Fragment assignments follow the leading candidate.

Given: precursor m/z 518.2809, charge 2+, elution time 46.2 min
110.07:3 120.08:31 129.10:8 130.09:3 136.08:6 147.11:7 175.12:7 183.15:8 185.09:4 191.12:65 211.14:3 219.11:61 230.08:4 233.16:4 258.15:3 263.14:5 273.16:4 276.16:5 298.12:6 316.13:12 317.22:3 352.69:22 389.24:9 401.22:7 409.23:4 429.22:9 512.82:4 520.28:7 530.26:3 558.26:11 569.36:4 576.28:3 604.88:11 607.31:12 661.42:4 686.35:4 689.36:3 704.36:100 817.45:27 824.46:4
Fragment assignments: y1 = 147.11; y2 = 276.16; y3 = 389.24; y4 = 520.28; y5 = 607.31; y6 = 704.36; y6(2+) = 352.69; y7 = 817.45; y7(2+) = 409.23; b2 = 219.11; y1-H2O = 129.10; y1-NH3 = 130.09; y2-H2O = 258.15; y6-H2O = 686.35; a2 = 191.12; internal LP-CO = 183.15; internal PS = 185.09; internal LP = 211.14; internal PSM-H2O = 298.12; internal PSM = 316.13; internal LPSM = 429.22; internal PSMLE = 558.26; Imm-F = 120.08
Proposed peptides:
#1 AFLPSMLEK (high, 99%)
PTMs: none | Elemental formula: C48H78N10O13S | Theoretical neutral mass: 1034.5471 Da | Mass error: +0.2 ppm | Matched intensity: 84% | Bonds covered: 7 of 8 | Measured neutral mass: 1034.547 Da

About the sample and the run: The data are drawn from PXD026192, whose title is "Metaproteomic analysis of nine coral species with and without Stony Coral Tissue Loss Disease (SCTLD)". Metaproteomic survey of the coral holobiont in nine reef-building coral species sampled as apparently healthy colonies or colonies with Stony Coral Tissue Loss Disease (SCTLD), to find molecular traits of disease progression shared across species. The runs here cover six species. Conditions of this sample: organism: Dichocoenia stokesii; material: coral nubbin (tissue with skeleton). Digest: trypsin. Spectra were acquired on Orbitrap Fusion Lumos.